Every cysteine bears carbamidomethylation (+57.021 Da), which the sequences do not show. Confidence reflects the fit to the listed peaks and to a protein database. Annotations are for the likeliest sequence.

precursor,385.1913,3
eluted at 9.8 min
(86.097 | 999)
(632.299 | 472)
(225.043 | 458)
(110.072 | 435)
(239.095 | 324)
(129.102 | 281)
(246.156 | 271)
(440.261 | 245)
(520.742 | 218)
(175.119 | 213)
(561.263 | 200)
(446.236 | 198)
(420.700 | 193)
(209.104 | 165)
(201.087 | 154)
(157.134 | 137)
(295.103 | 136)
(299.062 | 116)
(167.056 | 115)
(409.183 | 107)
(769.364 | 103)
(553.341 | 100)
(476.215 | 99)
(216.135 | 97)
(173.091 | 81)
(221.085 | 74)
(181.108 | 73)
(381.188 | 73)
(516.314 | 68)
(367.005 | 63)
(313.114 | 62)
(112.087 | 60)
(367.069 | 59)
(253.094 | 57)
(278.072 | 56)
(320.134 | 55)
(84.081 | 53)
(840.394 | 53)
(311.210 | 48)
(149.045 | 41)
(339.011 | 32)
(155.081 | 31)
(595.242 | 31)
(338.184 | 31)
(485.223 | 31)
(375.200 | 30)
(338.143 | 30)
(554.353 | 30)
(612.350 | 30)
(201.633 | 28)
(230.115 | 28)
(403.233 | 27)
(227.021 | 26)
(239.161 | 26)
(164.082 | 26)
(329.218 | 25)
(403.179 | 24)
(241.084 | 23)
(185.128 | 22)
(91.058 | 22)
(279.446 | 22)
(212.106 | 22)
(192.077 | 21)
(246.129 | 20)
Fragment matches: 86.097 is imm(L/I), 110.072 is imm(H), 112.087 is imm(R-17), 157.134 is a2, 173.091 is internal AE-28, 175.119 is y1, 181.108 is internal AH-28, 185.128 is b2, 201.087 is internal AE, 209.104 is internal AH, 246.156 is y2, 320.134 is internal EAH-18, 338.143 is internal EAH, 375.200 is y3, 409.183 is internal AEAH, 420.700 is y8^2+, 446.236 is y4, 476.215 is y9-18^2+, 485.223 is y9^2+, 520.742 is y10^2+, 561.263 is y5, 632.299 is y6, 769.364 is y7, 840.394 is y8
Leading candidate: IAEAHADAEAR
Match probability: 99%
Modifications: none
Chemical formula: C47H76N16O18
Theoretical neutral mass: 1152.5523 Da
Bonds covered: 10 of 10
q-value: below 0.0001
Taxon: Frankia alni
Precursor neutral mass: 1152.552 Da

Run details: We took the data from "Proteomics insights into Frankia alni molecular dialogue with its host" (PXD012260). Organism of origin: Frankia alni ACN14a. Experimental condition: strain: ACN14a. Proteins were subjected to digestion with trypsin. The mass spectrometer used for acquisition was Q Exactive.